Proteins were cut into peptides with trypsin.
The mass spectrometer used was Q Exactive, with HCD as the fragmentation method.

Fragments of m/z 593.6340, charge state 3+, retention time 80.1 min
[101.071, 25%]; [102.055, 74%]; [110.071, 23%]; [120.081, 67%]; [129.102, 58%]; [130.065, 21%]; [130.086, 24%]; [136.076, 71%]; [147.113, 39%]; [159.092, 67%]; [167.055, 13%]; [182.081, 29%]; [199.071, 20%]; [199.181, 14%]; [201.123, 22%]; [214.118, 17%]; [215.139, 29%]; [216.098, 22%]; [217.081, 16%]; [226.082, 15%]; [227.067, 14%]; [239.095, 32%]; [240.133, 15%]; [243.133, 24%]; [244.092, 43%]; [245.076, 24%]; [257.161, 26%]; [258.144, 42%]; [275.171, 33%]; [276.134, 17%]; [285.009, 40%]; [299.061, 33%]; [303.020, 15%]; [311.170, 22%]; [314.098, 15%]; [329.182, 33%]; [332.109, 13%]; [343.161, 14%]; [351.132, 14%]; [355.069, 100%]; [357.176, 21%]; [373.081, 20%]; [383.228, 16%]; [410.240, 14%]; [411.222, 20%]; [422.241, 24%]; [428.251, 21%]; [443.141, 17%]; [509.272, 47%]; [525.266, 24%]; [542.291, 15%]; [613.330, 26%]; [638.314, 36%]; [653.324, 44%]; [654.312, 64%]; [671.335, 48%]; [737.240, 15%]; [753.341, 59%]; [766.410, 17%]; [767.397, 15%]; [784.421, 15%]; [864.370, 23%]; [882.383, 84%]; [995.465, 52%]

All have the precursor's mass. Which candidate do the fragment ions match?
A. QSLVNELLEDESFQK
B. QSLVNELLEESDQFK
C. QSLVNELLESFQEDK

A, peptide QSLVNELLEDESFQK.

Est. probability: 99%
Assigned peaks: [(147.11, "y1"), (275.17, "y2"), (422.24, "y3"), (509.27, "y4"), (638.31, "y5"), (753.34, "y6"), (882.38, "y7"), (995.47, "y8"), (216.10, "b2"), (329.18, "b3"), (428.25, "b4"), (542.29, "b5"), (671.34, "b6"), (784.42, "b7"), (129.10, "y1-H2O"), (130.09, "y1-NH3"), (257.16, "y2-H2O"), (258.14, "y2-NH3"), (864.37, "y7-H2O"), (199.07, "b2-NH3"), (311.17, "b3-H2O"), (410.24, "b4-H2O"), (411.22, "b4-NH3"), (525.27, "b5-NH3"), (653.32, "b6-H2O"), (654.31, "b6-NH3"), (766.41, "b7-H2O"), (767.40, "b7-NH3"), (101.07, "a1"), (201.12, "internal-SL"), (214.12, "internal-VN"), (215.14, "internal-EL-CO"), (217.08, "internal-ES"), (226.08, "internal-NE-H2O"), (227.07, "internal-ED-H2O"), (243.13, "internal-EL"), (244.09, "internal-NE"), (245.08, "internal-ED"), (276.13, "internal-FQ"), (314.10, "internal-DES-H2O"), (332.11, "internal-DES"), (343.16, "internal-VNE"), (357.18, "internal-NEL"), (102.06, "Imm-E"), (120.08, "Imm-F")]